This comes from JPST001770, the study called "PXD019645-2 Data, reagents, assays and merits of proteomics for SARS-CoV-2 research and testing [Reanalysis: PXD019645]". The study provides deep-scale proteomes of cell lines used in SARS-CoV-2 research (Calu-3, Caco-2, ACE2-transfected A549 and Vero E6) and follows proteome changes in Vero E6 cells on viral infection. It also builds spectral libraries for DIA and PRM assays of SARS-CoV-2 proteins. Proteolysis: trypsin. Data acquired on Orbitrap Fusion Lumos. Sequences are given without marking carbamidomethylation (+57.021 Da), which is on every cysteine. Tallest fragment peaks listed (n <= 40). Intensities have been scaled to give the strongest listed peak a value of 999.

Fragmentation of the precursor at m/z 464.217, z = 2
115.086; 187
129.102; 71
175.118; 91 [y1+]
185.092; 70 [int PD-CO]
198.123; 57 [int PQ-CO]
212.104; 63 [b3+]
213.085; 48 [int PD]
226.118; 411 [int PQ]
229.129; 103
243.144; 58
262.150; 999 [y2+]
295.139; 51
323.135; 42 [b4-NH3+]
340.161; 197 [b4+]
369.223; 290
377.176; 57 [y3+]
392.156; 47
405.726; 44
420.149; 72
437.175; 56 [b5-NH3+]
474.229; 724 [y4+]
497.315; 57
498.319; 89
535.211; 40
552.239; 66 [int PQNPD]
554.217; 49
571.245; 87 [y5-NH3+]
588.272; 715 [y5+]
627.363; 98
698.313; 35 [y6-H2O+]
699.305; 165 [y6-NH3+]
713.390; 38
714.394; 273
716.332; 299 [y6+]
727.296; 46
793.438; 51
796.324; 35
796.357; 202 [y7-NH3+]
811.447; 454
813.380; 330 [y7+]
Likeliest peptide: GGPQNPDSR
Confidence: 99%
Modified residues: none | Formula: C36H58N14O15 | Theoretical neutral mass: 926.4206 Da | Matched intensity: 69% | Cleavages seen: 7 of 8 | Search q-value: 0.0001 | Order taken from the database: none